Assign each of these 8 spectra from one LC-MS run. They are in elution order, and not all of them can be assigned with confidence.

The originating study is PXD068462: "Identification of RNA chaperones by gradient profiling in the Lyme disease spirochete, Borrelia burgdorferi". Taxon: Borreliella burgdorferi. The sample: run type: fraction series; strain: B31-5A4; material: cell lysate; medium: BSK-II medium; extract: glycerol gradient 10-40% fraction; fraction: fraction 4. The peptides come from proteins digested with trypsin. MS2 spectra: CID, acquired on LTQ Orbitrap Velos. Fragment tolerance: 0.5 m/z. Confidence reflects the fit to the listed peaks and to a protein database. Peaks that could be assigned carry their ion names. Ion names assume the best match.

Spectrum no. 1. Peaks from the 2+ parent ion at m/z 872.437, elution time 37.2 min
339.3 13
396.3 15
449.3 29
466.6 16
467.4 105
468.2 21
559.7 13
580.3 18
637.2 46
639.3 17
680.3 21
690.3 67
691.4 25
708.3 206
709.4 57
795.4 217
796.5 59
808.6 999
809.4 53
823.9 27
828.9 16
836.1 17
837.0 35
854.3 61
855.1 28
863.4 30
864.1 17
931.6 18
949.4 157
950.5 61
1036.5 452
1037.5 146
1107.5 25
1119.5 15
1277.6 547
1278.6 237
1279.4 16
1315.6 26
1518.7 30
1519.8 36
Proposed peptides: no confident match

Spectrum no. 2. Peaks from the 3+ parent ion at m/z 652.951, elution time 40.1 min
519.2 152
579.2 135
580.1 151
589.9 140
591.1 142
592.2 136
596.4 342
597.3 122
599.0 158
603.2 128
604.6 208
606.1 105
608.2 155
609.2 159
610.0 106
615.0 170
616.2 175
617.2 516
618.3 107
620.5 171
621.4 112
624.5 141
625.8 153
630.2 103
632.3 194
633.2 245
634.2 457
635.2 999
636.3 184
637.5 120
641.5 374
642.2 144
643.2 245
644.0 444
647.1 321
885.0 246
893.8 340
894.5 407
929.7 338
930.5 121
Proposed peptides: no confident match

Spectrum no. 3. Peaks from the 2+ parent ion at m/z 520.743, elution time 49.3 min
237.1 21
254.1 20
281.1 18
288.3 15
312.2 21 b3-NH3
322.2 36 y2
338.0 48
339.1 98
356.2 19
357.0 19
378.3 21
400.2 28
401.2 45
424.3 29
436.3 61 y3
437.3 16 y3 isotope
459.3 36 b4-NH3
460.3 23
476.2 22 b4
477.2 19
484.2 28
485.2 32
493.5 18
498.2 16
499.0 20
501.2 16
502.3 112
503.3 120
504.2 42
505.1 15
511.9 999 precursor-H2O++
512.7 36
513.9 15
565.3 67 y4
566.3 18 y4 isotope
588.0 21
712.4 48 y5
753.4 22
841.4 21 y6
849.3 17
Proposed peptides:
1) QAEFENFR (prob. 0.90)
Modified residues: none | Formula: C46H65N13O15 | Protein match: Protein GrpE (grpE, P28609) | Species: Borreliella burgdorferi | Stretches of unproven order: Q1-A2, F7-R8

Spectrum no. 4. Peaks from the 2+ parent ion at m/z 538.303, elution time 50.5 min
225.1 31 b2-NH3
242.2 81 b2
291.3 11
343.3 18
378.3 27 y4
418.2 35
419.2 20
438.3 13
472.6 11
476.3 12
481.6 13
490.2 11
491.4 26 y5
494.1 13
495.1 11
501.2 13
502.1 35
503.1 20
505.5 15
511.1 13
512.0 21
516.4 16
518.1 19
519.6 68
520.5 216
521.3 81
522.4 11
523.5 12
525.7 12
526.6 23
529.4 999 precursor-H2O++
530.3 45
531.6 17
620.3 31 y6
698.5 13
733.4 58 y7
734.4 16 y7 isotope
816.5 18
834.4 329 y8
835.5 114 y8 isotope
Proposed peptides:
1) LQTLELSSGK (prob. 0.98)
Modified residues: none | Formula: C46H82N12O17 | Protein match: Phosphocarrier protein HPr (ptsH, O51507) | Species: Borreliella burgdorferi | Stretches of unproven order: L1-Q2, S7-K10

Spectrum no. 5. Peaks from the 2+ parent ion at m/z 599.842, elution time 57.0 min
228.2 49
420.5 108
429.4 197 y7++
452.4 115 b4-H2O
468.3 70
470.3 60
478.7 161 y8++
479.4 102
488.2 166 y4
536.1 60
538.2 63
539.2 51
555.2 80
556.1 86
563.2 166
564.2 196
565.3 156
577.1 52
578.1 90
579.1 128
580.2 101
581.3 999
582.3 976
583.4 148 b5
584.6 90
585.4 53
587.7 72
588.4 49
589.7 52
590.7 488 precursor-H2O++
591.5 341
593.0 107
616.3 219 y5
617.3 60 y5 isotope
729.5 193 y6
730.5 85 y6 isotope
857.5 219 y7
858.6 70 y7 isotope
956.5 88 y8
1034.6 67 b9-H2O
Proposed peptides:
1) ELVQLQNNLK (prob. 0.95)
Modified residues: none | Formula: C52H91N15O17 | Protein match: Lipoprotein, putative (BB_H37, O50692) | Species: Borreliella burgdorferi | Stretches of unproven order: E1-L2, N7-K10

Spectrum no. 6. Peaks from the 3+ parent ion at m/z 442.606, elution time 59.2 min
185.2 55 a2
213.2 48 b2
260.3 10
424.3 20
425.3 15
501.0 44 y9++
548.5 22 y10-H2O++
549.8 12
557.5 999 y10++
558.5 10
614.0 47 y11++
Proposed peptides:
1) VILTVPAKDEIK (prob. 0.90)
Modified residues: none | Formula: C61H108N14O18 | Protein match: Glyceraldehyde-3-phosphate dehydrogenase (gap, P46795) | Species: Borreliella burgdorferi | Stretches of unproven order: T4-K12

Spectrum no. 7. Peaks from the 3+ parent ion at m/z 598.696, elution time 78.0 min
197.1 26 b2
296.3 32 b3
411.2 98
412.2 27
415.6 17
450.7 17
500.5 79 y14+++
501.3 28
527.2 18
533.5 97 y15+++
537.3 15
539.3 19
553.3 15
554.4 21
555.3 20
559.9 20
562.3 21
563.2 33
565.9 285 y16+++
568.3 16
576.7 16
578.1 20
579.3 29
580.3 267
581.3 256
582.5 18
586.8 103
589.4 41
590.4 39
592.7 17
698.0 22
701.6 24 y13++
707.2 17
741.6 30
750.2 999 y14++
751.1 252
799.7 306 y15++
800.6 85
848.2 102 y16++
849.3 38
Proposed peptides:
1) VPVPTGSIVDLTVQLKK (prob. 0.90)
Modified residues: none | Formula: C82H144N20O24 | Protein match: Glyceraldehyde-3-phosphate dehydrogenase (gap, P46795) | Species: Borreliella burgdorferi | Stretches of unproven order: T5-K17

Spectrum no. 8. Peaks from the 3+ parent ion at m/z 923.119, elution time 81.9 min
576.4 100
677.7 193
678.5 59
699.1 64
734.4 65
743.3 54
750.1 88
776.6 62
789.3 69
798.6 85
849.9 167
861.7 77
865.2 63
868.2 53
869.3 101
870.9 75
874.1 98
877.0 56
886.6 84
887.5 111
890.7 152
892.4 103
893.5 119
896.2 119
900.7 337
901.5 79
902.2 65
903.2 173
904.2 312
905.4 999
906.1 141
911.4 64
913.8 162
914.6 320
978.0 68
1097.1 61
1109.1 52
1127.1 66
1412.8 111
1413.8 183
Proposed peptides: no reliable match